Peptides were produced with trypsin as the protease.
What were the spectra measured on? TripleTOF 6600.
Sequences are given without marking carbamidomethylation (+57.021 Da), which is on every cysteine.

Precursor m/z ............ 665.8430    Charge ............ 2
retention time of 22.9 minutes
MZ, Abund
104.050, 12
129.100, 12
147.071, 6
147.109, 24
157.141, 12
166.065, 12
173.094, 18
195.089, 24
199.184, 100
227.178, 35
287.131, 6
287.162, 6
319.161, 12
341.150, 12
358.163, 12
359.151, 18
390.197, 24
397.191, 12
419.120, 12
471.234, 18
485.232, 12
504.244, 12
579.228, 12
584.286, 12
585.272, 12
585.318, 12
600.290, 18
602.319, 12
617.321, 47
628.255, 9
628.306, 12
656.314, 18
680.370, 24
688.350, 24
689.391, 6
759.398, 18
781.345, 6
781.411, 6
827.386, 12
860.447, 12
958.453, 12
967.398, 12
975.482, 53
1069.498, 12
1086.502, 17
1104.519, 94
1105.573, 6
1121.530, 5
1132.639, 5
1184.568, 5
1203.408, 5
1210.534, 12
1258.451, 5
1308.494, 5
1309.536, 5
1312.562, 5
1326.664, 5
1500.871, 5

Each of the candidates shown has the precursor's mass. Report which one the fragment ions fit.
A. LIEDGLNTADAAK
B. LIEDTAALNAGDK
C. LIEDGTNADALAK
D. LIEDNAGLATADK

Result: B, LIEDTAALNAGDK. b and y ions matched to peaks: 5 for A, 11 for B, 5 for C and 6 for D.

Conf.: 99%
Marked peaks: 173.094: internal TA | 199.184: a2 | 227.178: b2 | 319.161: y3 | 358.163: internal IED | 390.197: y4 | 504.244: y5 | 600.290: y6-NH3 | 617.321: y6 | 688.350: y7 | 759.398: y8 | 860.447: y9 | 958.453: y10-NH3 | 975.482: y10 | 1086.502: y11-H2O | 1104.519: y11 | 1184.568: b12